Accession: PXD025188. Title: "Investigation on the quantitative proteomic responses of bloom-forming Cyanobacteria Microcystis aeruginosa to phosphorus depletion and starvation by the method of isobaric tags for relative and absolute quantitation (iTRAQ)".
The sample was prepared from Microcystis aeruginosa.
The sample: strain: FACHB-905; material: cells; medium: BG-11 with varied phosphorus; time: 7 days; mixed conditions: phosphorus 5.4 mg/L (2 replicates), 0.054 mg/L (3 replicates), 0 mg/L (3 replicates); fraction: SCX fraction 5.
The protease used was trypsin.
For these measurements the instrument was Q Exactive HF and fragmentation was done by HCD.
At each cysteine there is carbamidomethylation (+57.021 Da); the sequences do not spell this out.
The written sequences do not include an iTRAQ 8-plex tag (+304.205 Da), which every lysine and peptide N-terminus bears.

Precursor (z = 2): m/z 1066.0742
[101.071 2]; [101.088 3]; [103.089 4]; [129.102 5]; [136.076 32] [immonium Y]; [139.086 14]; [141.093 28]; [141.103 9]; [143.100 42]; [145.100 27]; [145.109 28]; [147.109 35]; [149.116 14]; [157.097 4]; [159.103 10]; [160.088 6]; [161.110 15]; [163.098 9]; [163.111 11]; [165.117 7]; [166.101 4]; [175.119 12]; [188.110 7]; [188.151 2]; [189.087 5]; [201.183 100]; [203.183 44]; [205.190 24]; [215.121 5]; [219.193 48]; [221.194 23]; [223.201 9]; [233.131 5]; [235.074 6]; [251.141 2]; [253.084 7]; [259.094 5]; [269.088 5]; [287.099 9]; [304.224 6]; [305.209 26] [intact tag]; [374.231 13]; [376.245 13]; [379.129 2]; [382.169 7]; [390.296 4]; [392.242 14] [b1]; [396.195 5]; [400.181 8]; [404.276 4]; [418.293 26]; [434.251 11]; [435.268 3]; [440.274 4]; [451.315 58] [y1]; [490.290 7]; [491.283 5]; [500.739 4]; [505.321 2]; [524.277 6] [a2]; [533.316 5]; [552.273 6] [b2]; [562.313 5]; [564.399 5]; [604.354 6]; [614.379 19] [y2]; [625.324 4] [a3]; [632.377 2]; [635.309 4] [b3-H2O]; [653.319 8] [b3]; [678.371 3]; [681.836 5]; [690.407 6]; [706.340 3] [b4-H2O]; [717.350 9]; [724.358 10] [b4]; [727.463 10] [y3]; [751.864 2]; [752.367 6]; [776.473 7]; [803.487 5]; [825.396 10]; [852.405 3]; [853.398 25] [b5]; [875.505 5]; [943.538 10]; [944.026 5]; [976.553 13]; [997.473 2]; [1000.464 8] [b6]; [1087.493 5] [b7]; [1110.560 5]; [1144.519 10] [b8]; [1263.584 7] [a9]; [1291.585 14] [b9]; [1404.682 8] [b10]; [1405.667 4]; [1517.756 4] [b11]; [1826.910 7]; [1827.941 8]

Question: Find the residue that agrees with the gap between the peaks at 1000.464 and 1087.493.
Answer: Between the peaks lies a gap of 87.029, matching serine (S), for which the residue mass is 87.032.

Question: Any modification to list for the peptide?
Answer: None.

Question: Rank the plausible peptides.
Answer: SCTAEFSGFLLYK
Confidence: good
Other contenders: -

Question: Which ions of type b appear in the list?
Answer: b1, b2, b3, b4, b5, b6, b7, b8, b9, b10 and b11.

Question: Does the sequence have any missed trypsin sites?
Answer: Zero missed sites.

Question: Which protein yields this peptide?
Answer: Magnesium-protoporphyrin IX monomethyl ester [oxidative] cyclase (acsF, B0JQ22), residues 94 to 106.